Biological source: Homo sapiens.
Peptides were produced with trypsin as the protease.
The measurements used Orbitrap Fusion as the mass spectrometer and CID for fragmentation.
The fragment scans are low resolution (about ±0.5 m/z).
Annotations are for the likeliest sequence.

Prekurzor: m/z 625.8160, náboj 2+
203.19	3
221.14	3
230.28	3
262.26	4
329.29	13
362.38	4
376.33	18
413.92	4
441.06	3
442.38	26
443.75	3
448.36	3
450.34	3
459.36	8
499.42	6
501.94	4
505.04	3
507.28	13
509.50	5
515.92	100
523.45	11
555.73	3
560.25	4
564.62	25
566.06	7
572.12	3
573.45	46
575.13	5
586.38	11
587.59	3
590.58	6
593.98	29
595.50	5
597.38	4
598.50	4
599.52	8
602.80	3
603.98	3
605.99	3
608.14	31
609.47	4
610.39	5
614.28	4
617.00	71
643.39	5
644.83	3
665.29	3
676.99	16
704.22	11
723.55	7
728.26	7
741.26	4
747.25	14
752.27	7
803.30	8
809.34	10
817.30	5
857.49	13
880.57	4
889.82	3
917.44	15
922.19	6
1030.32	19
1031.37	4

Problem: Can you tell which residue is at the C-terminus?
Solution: Serine, written S.

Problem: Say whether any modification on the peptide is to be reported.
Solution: Yes, the following: a TMT 6/10/11-plex tag on the N-terminus and carbamidomethylation on C6.

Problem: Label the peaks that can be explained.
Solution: y2 +DS at 221.14, y4 +NL at 448.36, y5 +C(cam) at 608.14, y6 +G at 665.29, y7 +S at 752.27, y8 +G at 809.34, b1 +(tmt)-V at 329.29, b2 +I at 442.38, b3 +G at 499.42, b4 +S at 586.38, b5 +G at 643.39, b6 +C(cam) at 803.30, b7 +N at 917.44, b8 +L at 1030.32, p-H2O 2+ at 617.00, b8 M+1 at 1031.37

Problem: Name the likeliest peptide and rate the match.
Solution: (tmt)-VIGSGC(cam)NLDS
Confidence: 99%
Other candidates: none

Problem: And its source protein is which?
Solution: L-lactate dehydrogenase C chain (LDHC, P07864), residues 158 to 167; the same sequence is also encoded elsewhere (other genes: 3).

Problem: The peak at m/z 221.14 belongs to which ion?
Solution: mz=221.14; ion=y2; description=the last 2 residues (DS), charge 1+